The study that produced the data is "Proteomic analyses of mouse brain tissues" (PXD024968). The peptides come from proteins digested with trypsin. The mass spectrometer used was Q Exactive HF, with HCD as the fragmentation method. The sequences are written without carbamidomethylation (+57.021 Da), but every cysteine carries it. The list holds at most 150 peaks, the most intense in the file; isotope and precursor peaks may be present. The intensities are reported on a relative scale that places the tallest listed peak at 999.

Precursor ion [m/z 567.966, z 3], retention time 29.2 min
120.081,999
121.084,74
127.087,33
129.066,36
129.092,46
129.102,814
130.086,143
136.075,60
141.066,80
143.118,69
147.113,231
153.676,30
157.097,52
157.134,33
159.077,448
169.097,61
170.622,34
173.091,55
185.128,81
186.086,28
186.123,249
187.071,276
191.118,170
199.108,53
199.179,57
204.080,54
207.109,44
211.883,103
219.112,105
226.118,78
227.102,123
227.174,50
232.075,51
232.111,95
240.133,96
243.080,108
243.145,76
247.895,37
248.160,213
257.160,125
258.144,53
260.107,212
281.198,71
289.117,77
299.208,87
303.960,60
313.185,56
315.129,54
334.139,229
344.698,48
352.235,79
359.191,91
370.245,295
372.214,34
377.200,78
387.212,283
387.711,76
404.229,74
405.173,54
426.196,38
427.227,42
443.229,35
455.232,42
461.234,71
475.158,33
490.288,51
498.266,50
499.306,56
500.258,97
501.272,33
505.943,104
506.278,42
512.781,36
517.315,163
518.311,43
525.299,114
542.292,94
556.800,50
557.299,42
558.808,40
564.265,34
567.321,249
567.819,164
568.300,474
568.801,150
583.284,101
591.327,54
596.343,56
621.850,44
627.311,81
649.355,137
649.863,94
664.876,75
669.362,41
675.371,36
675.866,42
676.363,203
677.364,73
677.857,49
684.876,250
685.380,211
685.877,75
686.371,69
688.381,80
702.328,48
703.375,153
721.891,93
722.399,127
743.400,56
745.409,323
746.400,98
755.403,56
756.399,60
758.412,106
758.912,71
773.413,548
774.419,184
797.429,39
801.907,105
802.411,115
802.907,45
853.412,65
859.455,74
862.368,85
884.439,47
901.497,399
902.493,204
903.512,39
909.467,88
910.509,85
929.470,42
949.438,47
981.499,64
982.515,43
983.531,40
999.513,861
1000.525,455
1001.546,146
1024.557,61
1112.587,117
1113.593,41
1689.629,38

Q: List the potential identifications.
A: DAFAGKLPEPSKNAEK 99%

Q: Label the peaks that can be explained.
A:
- 120.081: imm F
- 121.084: imm F M+1
- 129.066: AG internal
- 129.102: y1-H2O
- 130.086: y1-NH3
- 147.113: y1
- 159.077: a2
- 186.086: NA internal
- 186.123: GK internal
- 187.071: b2
- 191.118: AF-CO internal
- 199.108: PE-CO internal
- 219.112: AF internal
- 227.102: PE internal
- 243.145: KN internal
- 257.160: AGK internal
- 258.144: y2-H2O
- 299.208: GKL internal
- 313.185: PSK internal
- 315.129: NAE internal
- 334.139: b3
- 370.245: AGKL internal
- 387.212: y7^2
- 387.711: y7^2 M+1
- 404.229: FAGK internal
- 405.173: b4
- 427.227: PSKN internal
- 443.229: y4-H2O
- 461.234: y4
- 498.266: PSKNA internal
- 500.258: y9^2
- 505.943: y14^3
- 506.278: y14^3 M+1
- 556.800: y10^2
- 557.299: y10^2 M+1
- 627.311: PSKNAE internal
- 649.355: y12^2
- 675.866: y13-H2O^2
- 676.363: y6
- 677.364: y6 M+1
- 684.876: y13^2
- 685.380: y13^2 M+1
- 685.877: y13^2 M+2
- 703.375: b7
- 755.403: y7-H2O
- 756.399: y7-NH3
- 758.412: y14^2
- 758.912: y14^2 M+1
- 773.413: y7
- 774.419: y7 M+1
- 884.439: y8-H2O
- 929.470: b9
- 981.499: y9-H2O
- 999.513: y9
- 1112.587: y10
- 1113.593: y10 M+1
Looks chimeric with: VCAENKVGVGPTIETK (3+, m/z 567.97): y2 248.160, b2 260.107, y3 377.200, y4 490.288, y7 745.409, y9 901.497